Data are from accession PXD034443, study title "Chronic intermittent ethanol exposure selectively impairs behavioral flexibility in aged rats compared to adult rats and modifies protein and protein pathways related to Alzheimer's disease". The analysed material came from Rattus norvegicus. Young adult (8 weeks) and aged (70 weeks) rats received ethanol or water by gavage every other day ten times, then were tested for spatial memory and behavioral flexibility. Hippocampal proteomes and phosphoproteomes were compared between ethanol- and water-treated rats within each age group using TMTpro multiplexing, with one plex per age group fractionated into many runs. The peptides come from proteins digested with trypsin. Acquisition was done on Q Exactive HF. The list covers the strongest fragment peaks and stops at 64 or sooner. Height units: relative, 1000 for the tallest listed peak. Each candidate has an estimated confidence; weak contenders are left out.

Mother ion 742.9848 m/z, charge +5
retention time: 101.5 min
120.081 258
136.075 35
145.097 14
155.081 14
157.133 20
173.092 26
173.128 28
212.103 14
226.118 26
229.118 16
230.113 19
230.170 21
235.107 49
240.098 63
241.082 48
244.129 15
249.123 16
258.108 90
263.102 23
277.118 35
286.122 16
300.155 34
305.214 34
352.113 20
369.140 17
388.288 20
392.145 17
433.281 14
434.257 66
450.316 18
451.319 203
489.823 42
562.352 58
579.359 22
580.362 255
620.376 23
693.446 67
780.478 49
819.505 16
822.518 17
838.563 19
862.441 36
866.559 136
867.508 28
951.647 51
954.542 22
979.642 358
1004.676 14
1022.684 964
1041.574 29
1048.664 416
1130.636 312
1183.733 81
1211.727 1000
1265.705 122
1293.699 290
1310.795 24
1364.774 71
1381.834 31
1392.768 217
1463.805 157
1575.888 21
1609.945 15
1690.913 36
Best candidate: [TMTpro]-EK[TMTpro]LC[Trioxidation]YVALDFEQEMATAASSSSLEK[TMTpro]
Certainty: fairly high
Mods: a TMTpro tag on the N-terminus, a TMTpro tag on K2, trioxidation on C4 and a TMTpro tag on K25; Mass error: -0.3 ppm; Share of listed intensity explained: 53%; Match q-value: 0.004; Observed mass: 3709.888 Da; Residues the ladder does not order: L8-A18
Peak assignments: 451.319 y1; 580.362 y2; 693.446 y3; 780.478 y4; 867.508 y5; 954.542 y6; 1041.574 y7; 434.257 b1; 866.559 b2; 979.642 b3; 1130.636 b4; 1293.699 b5; 1392.768 b6; 1463.805 b7; 562.352 y2-H2O; 838.563 a2; 951.647 a3; 1265.705 a5; 1364.774 a6; 145.097 internal-AT-CO; 155.081 internal-AT-H2O; 173.092 internal-AT; 212.103 internal-AAS-H2O; 226.118 internal-ATA-H2O; 229.118 internal-LD; 230.113 internal-AAS; 235.107 internal-DF-CO; 240.098 internal-EQ-H2O; 244.129 internal-ATA; 249.123 internal-FE-CO; 258.108 internal-EQ; 263.102 internal-DF; 277.118 internal-FE; 300.155 internal-ALD; 392.145 internal-DFE; 120.081 imm(F); 136.075 imm(Y); 305.214 cleaved tag